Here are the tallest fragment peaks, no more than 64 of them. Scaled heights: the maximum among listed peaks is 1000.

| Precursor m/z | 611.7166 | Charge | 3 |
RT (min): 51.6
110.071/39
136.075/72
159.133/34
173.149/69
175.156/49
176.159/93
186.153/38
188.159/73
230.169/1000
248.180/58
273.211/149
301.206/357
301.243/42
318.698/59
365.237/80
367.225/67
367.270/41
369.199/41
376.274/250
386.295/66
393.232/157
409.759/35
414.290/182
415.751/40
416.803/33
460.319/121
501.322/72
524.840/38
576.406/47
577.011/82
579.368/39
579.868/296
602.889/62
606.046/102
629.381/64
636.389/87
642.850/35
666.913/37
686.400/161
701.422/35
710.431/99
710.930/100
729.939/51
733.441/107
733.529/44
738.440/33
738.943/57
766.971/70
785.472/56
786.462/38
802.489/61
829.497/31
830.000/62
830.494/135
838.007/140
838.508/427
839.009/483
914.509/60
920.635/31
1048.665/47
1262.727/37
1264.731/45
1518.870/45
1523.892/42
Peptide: (tmt)-AISQGVESVK(tmt)K(tmt), probability 99%
Modified residues: a TMT 6/10/11-plex tag on the N-terminus, a TMT 6/10/11-plex tag on K10 and a TMT 6/10/11-plex tag on K11
Chemical formula: C73[13C]12H148N17[15N]3O23
Precursor error: -3.3 ppm
Share of listed intensity explained: 48%
Bonds covered: 10 of 10
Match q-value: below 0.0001
Protein match: Mitochondrial import inner membrane translocase subunit TIM44 (Timm44, O35857)
Residues: 178-188
Organism: Mus musculus
Neutral mass: 1832.128 Da
Fragment annotation: cleaved tag (230.17), a1 (273.21), b1 (301.21), y2++ (367.27), y1 (376.27), a2 (386.30), b2 (414.29), y3++ (416.80), y4++ (460.32), b3 (501.32), y5++ (524.84), y7++ (602.89), prec-NH3+++ (606.05), b4 (629.38), y8++ (666.91), b5 (686.40), y9-H2O++ (701.42), y9++ (710.43), y9++ 13C (710.93), y2 (733.53), y10++ (766.97), b6 (785.47), b7 (914.51), y5 (1048.67)

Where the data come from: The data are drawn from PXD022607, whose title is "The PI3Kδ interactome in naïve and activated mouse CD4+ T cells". Derived from Mus musculus. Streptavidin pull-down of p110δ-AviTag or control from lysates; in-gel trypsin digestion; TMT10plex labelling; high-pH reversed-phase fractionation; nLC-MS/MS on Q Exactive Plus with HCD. Experimental condition: material: CD4+ T cell blasts; extract: streptavidin affinity purification; mixed: p110δ-AviTag vs control pull-down, unstimulated vs TCR-stimulated. Protease: trypsin. Fragmentation by HCD; spectra measured on Q Exactive Plus.